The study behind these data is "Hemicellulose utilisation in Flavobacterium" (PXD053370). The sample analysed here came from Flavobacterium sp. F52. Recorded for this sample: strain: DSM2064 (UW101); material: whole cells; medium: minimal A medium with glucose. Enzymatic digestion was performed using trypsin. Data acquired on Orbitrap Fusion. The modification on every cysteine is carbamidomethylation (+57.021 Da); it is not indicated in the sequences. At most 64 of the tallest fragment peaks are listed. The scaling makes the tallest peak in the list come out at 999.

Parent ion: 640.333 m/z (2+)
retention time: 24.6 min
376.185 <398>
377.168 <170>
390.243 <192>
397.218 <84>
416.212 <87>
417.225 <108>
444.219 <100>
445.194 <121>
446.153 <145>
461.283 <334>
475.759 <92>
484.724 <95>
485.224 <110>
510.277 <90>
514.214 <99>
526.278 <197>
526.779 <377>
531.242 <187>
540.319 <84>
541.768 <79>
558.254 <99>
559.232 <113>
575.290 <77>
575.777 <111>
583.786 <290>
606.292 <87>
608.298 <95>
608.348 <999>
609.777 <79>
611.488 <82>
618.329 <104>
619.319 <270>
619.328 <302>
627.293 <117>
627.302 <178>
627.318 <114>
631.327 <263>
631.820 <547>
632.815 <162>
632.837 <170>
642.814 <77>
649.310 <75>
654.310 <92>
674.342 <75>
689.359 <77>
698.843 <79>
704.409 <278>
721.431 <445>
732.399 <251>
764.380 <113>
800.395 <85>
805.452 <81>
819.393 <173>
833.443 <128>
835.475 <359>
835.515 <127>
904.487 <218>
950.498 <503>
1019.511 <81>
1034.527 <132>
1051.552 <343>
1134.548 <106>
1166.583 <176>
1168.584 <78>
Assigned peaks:
390.24,y3 +SKR
461.28,y4 +A
608.35,y5 +F
721.43,y6 +L
835.48,y7 +N
950.50,y8 +D
475.76,y8²⁺
1051.55,y9 +T
526.28,y9²⁺
1166.58,y10 +D
583.79,y10²⁺
445.19,b4
559.23,b5 +N
819.39,b7 +LF
704.41,y6-NH3
1034.53,y9-NH3
575.29,y10-NH3²⁺
654.31,b6-H2O
531.24,a5
631.33,parent-H2O²⁺
631.82,parent-NH3²⁺
446.15,int(DTDN)
Proposed peptide: LDTDNLFASKR, probability 99%
Matched intensity: 52%
Order not shown by the fragments: S9-R11
Looks chimeric with: RVEFSITANDK, charge 2, m/z 640.33; its peaks: b5 619.32, b6 732.40, b7 833.44, b8 904.49